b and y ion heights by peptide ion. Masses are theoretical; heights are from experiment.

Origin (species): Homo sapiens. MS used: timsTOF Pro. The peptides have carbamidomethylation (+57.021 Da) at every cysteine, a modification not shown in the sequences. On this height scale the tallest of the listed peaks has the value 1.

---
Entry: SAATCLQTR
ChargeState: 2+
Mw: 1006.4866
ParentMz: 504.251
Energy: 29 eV
m_z: [404.225, 517.309, 677.340, 778.388, 833.382, 849.425]
rel: [0.43, 0.47, 0.53, 1.00, 0.26, 0.57]
annotation: ["y3", "y4", "y5", "y6", "b8", "y7"]

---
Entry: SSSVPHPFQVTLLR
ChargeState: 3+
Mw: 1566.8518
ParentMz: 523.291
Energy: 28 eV
m_z: [401.287, 502.335, 595.283, 601.403, 604.351, 697.401, 729.462, 839.405, 973.583, 1110.642, 1207.695]
rel: [0.74, 0.60, 0.35, 0.74, 1.00, 0.57, 0.42, 0.37, 0.29, 0.44, 0.51]
annotation: ["y3", "y4", "b6", "y5", "y10++", "y12++", "y6", "b8", "y8", "y9", "y10"]

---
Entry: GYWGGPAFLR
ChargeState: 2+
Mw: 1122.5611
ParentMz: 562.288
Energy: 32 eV
m_z: [288.203, 407.171, 435.271, 464.193, 506.309, 521.214, 603.361, 660.383, 689.304, 717.404, 903.484]
rel: [0.14, 0.11, 0.20, 0.14, 0.07, 0.05, 0.29, 0.38, 0.07, 1.00, 0.42]
annotation: ["y2", "b3", "y3", "b4", "y4", "b5", "y5", "y6", "b7", "y7", "y8"]

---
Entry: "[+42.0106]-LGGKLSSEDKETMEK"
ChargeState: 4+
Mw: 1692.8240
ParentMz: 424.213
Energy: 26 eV
m_z: [276.155, 383.194, 398.240, 407.196, 440.708, 505.229, 508.244, 529.280, 548.745, 592.261, 593.801, 637.286, 709.845, 765.381, 774.367, 880.408, 1009.451, 1096.483]
rel: [0.43, 0.35, 0.28, 0.25, 0.42, 0.21, 0.78, 0.78, 0.28, 0.41, 0.27, 1.00, 0.18, 0.16, 0.18, 0.86, 0.06, 0.14]
annotation: ["y2", "y6++", "b4", "y3", "y7++", "y8++", "y4", "b10++", "y9++", "y10++", "b11++", "y5", "b13++", "y6", "b14++", "y7", "y8", "y9"]

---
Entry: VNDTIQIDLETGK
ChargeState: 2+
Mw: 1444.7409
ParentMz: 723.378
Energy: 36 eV
m_z: [305.182, 329.146, 430.193, 434.225, 543.277, 547.309, 662.336, 671.336, 775.420, 784.420, 899.447, 903.478, 1016.562, 1117.610, 1232.637, 1242.621, 1346.680]
rel: [0.60, 0.19, 0.52, 0.23, 0.23, 0.42, 0.54, 0.24, 1.00, 0.07, 0.23, 0.95, 0.31, 0.42, 0.15, 0.13, 0.03]
annotation: ["y3", "b3", "b4", "y4", "b5", "y5", "y6", "b6", "y7", "b7", "b8", "y8", "y9", "y10", "y11", "b11", "y12"]

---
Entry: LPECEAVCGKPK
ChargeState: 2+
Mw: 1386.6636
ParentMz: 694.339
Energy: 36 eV
m_z: [244.166, 340.187, 500.217, 589.313, 629.260, 688.381, 700.297, 759.418, 799.365, 888.461, 959.396, 1016.418, 1048.491, 1144.513, 1177.534, 1274.587]
rel: [0.63, 0.64, 0.40, 0.37, 0.43, 0.56, 0.55, 0.85, 0.72, 1.00, 0.91, 0.45, 0.55, 0.47, 0.45, 0.38]
annotation: ["y2", "b3", "b4", "y5", "b5", "y6", "b6", "y7", "b7", "y8", "b8", "b9", "y9", "b10", "y10", "y11"]

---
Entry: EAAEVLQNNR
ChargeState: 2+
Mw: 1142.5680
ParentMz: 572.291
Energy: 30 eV
m_z: [289.162, 401.167, 403.205, 500.235, 531.263, 613.319, 644.347, 741.378, 743.416, 855.421, 872.458, 943.496, 1014.533]
rel: [0.09, 0.25, 0.09, 0.09, 0.75, 0.17, 1.00, 0.22, 0.74, 0.11, 0.58, 0.46, 0.17]
annotation: ["y2", "b4", "y3", "b5", "y4", "b6", "y5", "b7", "y6", "b8", "y7", "y8", "y9"]

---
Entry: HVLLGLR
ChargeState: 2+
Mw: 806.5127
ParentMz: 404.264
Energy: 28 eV
m_z: [237.135, 345.224, 350.219, 458.309, 463.303, 520.324, 571.393, 670.461]
rel: [0.32, 0.57, 0.31, 0.40, 0.28, 0.09, 0.52, 1.00]
annotation: ["b2", "y3", "b3", "y4", "b4", "b5", "y5", "y6"]